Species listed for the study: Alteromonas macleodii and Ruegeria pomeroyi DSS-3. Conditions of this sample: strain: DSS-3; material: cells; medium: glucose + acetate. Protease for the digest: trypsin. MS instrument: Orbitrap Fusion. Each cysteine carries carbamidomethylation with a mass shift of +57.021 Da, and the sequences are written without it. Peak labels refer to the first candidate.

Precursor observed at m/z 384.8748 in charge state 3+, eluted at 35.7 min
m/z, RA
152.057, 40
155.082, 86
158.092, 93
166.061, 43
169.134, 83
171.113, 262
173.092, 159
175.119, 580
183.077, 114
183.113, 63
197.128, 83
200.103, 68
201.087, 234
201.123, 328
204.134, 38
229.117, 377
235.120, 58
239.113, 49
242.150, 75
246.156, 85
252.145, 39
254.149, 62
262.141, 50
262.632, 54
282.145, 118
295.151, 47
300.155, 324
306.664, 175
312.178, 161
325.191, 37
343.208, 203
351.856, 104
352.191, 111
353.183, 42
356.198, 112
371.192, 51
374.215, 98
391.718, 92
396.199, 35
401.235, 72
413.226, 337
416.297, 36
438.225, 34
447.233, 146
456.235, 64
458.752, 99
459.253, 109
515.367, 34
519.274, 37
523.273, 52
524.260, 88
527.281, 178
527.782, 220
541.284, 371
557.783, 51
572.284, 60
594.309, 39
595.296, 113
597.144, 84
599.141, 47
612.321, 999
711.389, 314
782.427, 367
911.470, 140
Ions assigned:
175.12,y(1) +R
312.18,y(2) +H
413.23,y(3) +T
541.28,y(4) +Q
612.32,y(5) +A
306.66,y(5)(2+)
711.39,y(6) +V
356.20,y(6)(2+)
782.43,y(7) +A
391.72,y(7)(2+)
911.47,y(8) +E
456.24,y(8)(2+)
242.15,b(3) +AAV
371.19,b(4) +E
158.09,y(1)-NH3
295.15,y(2)-NH3
396.20,y(3)-NH3
523.27,y(4)-H2O
524.26,y(4)-NH3
262.14,y(4)-H2O(2+)
262.63,y(4)-NH3(2+)
594.31,y(5)-H2O
595.30,y(5)-NH3
447.23,y(8)-H2O(2+)
353.18,b(4)-H2O
171.11,int AV
173.09,int EA-CO
183.08,int EA-H2O
200.10,int AQ
201.09,int EA
201.12,int VE-CO
229.12,int VE
239.11,int TH
282.15,int AVE-H2O
300.16,int AVE
Candidates, best first:
1. AAVEAVAQTHR - high, 98%
PTMs: none
Monoisotopic mass: 1151.6047 Da
Share of listed intensity explained: 74%
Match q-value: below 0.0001
From protein: Hydrolase, haloacid delahogenase-like family (SPO3657, Q5LMA6)
Position in protein: 118-128
Precursor neutral mass: 1151.603 Da
Order taken from the database: A1-V3